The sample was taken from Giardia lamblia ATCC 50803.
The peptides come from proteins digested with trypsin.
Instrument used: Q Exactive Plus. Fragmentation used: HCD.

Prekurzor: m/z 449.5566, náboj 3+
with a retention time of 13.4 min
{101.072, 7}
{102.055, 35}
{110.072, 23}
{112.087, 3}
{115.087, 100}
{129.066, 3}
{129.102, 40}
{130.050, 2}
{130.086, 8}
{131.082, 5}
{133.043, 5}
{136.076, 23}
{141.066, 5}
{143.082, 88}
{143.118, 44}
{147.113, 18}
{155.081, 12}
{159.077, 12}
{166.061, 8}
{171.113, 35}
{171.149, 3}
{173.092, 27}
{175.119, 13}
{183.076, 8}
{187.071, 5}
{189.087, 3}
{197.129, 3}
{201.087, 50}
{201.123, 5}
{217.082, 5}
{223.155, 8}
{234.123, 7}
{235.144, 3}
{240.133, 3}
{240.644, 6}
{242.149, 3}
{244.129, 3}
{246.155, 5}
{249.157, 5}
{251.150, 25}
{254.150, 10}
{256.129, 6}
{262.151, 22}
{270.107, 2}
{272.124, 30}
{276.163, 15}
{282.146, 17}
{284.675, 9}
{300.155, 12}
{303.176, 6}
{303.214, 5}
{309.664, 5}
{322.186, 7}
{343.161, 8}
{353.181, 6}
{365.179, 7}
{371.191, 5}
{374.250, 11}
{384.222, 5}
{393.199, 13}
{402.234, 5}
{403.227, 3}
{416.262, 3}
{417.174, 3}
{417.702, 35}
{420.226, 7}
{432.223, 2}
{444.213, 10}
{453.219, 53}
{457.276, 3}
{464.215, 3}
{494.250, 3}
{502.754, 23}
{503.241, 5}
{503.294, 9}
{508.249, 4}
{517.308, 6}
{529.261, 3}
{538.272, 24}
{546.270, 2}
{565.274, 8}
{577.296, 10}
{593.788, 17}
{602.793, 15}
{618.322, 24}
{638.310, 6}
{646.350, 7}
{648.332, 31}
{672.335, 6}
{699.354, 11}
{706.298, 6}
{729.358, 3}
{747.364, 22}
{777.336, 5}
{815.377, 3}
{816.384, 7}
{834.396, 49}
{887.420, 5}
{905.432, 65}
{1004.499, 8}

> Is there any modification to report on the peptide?
Modifications to report: none.

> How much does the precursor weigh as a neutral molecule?
With 1.00728 as the proton mass, (m/z − 1.00728) × 3 = 1345.648 Da.

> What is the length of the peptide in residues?
13 residues.

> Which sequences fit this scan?
AAEAVASEDEARK
Est. probability: 99%

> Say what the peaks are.
147.113 is y1 | 303.214 is y2 | 374.250 is y3 | 503.294 is y4 | 618.322 is y5 | 309.664 is y5²⁺ | 747.364 is y6 | 834.396 is y7 | 417.702 is y7²⁺ | 905.432 is y8 | 453.219 is y8²⁺ | 1004.499 is y9 | 502.754 is y9²⁺ | 538.272 is y10²⁺ | 602.793 is y11²⁺ | 638.310 is y12²⁺ | 143.082 is b2 | 272.124 is b3 | 343.161 is b4 | 129.102 is y1-H2O | 130.086 is y1-NH3 | 729.358 is y6-H2O | 365.179 is y6-H2O²⁺ | 816.384 is y7-H2O | 887.420 is y8-H2O | 444.213 is y8-H2O²⁺ | 593.788 is y11-H2O²⁺ | 115.087 is a2 | 244.129 is a3 | 131.082 is internal AS-CO | 141.066 is internal AS-H2O | 143.118 is internal AV-CO | 159.077 is internal AS | 171.113 is internal AV | 173.092 is internal AE-CO | 183.076 is internal AE-H2O | 189.087 is internal SE-CO | 201.087 is internal AE | 217.082 is internal SE | 242.149 is internal AVA | 282.146 is internal EAV-H2O | 300.155 is internal EAV | 371.191 is internal AEAV | 102.055 is Imm-E | 112.087 is Imm-R-NH3

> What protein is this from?
Uncharacterized protein (GL50803_0011354, A8BFE9, Giardia intestinalis), residues 82 to 94.

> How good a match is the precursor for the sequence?
Using the theoretical m/z of 449.5564, one obtains an error of +0.4 ppm.

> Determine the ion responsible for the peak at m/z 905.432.
Identity of m/z 905.432: y8 - the last 8 residues (ASEDEARK), charge 1+.